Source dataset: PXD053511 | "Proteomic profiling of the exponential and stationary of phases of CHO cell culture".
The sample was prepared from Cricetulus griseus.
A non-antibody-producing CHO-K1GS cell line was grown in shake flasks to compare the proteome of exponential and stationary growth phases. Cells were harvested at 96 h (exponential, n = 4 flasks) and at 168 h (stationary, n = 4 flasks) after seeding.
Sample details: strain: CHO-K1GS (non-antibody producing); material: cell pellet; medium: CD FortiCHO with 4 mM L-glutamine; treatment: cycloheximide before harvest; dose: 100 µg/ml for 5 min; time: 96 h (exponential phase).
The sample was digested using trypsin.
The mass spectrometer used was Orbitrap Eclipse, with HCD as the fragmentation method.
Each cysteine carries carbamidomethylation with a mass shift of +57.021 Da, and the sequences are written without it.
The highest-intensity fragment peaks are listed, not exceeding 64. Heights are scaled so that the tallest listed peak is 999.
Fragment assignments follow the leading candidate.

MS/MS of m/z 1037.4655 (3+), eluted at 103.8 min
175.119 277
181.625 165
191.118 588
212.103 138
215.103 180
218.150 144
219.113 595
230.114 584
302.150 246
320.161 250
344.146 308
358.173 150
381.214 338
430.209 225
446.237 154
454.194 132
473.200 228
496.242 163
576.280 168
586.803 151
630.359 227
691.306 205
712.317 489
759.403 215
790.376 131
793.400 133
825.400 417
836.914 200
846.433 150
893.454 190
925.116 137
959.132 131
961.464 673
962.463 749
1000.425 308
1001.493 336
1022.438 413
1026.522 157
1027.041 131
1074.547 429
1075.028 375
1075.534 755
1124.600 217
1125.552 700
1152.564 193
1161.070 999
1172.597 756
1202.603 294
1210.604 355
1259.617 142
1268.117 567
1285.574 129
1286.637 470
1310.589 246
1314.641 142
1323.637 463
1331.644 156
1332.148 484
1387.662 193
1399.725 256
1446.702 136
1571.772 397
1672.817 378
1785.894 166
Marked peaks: y1 +R (175.119); y4 +EAA (446.237); y6 +AL (630.359); y7 +E (759.403); y8 +S (846.433); y9 +S(+27.99) (961.464); y10 +L (1074.547); y11 +Q (1202.603); y12 +E (1331.644); y23 2+ (1310.589); b2 +VD (215.103); b3 +E (344.146); b11 (1285.574); b4-H2O (473.200); y9 isotope (962.463)
Top hit: VDEFPLCGHMVSDEYEQLS(+27.99)SEALEAAR - 85%
PTMs: formylation on S19
Chemical formula: C132H200N34O49S2
Calculated monoisotopic mass: 3109.3645 Da
Mass error: +3.3 ppm
Intensity explained: 22%
Bond coverage: 13 of 26
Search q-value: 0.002